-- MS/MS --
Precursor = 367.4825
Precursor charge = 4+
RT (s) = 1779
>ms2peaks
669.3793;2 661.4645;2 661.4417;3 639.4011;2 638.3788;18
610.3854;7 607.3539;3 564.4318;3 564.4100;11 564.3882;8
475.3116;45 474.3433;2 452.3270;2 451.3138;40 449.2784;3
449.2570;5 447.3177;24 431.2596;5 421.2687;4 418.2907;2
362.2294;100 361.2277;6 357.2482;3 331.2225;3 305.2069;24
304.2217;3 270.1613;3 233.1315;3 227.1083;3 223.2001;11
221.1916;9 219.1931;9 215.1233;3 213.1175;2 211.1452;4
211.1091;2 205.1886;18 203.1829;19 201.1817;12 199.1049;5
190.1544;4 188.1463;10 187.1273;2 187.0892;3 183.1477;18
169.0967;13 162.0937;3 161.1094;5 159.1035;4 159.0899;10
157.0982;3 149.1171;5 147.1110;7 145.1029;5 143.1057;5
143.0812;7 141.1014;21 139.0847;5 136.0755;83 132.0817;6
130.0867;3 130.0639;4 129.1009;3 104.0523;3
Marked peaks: 451.31 is y1; 564.41 is y2; 661.46 is y3; 331.22 is y3 2+; 362.23 is b1; 475.31 is b2; 638.38 is b3; 447.32 is a2; 610.39 is a3; 141.10 is int PA-CO; 169.10 is int PA; 136.08 is immonium Y
Peptide: (itraq8)-GLYPAPLK(itraq8) - 0.98
Modifications: an iTRAQ 8-plex tag on the N-terminus and an iTRAQ 8-plex tag on K8
Calculated mass: 1465.9118 Da
Explained intensity: 55%
Bonds covered: 6 of 7
Protein match: enoyl-CoA hydratase (HADHA, A0ABI7XMS2)
Protein positions: 296-303
Protein's organism: Felis catus
Order not fixed by the main ion series: P4-A5

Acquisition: The sample originates from Felis catus. The sample: time: 7 days post-infection. Proteolysis: trypsin. Acquisition was done on TripleTOF 5600.